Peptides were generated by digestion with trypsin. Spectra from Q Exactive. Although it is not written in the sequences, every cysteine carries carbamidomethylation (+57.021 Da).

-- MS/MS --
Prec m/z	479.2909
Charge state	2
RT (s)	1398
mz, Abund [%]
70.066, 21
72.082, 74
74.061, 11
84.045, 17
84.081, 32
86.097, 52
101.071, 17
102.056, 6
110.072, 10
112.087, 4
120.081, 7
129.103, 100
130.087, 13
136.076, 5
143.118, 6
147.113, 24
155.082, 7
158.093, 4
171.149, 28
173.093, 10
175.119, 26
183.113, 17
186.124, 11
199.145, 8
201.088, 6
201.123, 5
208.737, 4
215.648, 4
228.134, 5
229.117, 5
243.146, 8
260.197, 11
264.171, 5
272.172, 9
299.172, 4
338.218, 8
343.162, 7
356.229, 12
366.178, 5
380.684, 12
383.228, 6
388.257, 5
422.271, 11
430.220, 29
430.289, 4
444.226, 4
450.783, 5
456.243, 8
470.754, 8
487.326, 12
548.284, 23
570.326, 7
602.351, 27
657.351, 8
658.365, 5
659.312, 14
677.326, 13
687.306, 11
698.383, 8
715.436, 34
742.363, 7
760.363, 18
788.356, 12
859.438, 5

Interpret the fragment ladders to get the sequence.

The precursor ion (m/z 479.2909, charge 2+) has a neutral mass of 956.567 Da.

y ions: C-terminus first, starting mass water plus a proton (19.018):
y1 147.113: +128.095 = K
y2 260.197: +113.084 = L/I
y3 388.257: +128.060 = Q
y4 487.326: +99.069 = V
y5 602.351: +115.025 = D
y6 715.436: +113.085 = L/I
Interval from the last y ion to the full peptide (MH+): 242.14 = a gap that could be E + L/I, or K + N

From a start of one proton (1.007), the b ions read from the N-terminal end:
b? 243.146: +242.139 = a gap that could be E + L/I, or K + N
b? 356.229: +113.083 = L/I
b? 570.326: +214.097 = a gap that could be D + V
b? 698.383: +128.057 = Q
From the last b ion to the whole peptide (MH+, less water): 241.18 = a gap that could be K + L/I

Reading, N- to C-terminus: [242.139 Da]LDVQLK (unresolved stretches are given as masses). L = Leu or Ile.

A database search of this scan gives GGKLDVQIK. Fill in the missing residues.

242.139: GGK, 242.138 by calculation
The whole peptide comes to 956.565 Da, against 956.567 measured.

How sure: 0.99
Fragment assignments:
147.113,y1
260.197,y2
388.257,y3
487.326,y4
602.351,y5
715.436,y6
422.271,y7++
450.783,y8++
243.146,b3
356.229,b4
570.326,b6
698.383,b7
129.103,y1-H2O
130.087,y1-NH3
338.218,b4-H2O
343.162,int(DVQ)
456.243,int(LDVQ)
72.082,V immonium
84.045,Q-NH3 immonium
84.081,K-NH3 immonium
86.097,L/I immonium
101.071,Q immonium